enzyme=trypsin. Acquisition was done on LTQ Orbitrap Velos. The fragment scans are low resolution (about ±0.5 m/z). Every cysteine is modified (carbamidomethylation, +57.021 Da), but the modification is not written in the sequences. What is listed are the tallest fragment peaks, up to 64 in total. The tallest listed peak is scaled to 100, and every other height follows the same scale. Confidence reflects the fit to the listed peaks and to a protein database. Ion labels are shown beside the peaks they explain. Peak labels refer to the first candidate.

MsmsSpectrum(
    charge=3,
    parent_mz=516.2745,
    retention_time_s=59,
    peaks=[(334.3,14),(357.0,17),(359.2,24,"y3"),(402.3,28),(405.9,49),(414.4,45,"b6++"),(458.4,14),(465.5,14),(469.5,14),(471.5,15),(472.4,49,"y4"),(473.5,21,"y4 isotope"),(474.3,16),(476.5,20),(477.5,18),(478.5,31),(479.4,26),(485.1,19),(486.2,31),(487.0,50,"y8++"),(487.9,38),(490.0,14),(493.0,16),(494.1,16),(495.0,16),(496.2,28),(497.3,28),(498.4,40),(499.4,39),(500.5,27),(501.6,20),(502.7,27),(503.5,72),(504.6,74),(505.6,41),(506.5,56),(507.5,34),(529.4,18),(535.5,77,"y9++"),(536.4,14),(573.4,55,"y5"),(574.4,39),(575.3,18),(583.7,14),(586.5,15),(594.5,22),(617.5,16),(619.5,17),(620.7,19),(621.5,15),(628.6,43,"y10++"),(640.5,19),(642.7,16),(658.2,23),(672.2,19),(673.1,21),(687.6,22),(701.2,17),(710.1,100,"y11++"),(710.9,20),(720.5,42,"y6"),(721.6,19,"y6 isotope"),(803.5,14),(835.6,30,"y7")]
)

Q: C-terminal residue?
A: R = arginine.

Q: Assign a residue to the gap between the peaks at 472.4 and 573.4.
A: The two peaks differ by 101.0; this matches threonine (T), residue mass 101.0.

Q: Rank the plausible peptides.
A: KYWPHDFTLLAR [confident, 99%]